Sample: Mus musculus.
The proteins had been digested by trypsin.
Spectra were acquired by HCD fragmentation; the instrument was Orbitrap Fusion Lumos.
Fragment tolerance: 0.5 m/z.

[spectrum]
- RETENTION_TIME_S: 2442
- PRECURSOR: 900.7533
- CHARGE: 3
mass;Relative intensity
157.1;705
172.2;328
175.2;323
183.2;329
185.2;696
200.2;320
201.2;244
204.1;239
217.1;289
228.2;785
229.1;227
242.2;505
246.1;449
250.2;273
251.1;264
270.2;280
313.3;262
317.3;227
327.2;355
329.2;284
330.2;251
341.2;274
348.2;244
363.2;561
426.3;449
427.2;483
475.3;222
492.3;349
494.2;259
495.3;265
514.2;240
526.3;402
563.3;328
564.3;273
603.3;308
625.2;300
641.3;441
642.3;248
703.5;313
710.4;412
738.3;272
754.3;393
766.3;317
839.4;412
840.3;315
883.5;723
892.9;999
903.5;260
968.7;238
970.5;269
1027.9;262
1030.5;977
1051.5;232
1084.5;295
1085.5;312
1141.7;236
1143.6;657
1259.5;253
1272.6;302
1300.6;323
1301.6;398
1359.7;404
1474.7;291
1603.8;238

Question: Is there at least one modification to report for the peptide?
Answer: No modification to report.

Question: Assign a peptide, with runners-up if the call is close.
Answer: SSAAQAIHPGYGFLSENMEFAELCK - very high, 99%

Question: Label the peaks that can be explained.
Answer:
- 228.2: b3-18
- 157.1: b2-18
- 363.2: y3
- 427.2: b5-18
- 246.1: b3
- 710.4: y6
- 839.4: y7
- 492.3: y4
- 563.3: y5
- 175.2: b2
- 1300.6: y11
- 766.3: b8
- 1084.5: y9
- 250.2: y2
- 738.3: a8
- 970.5: y8
- 1027.9: y18-17(2+) or y18-18(2+)
- 903.5: b10-17
- 317.3: b4
- 475.3: y4-17

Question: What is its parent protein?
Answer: Methylcrotonoyl-CoA carboxylase subunit alpha, mitochondrial (Mccc1, Q99MR8), residues 115 to 139.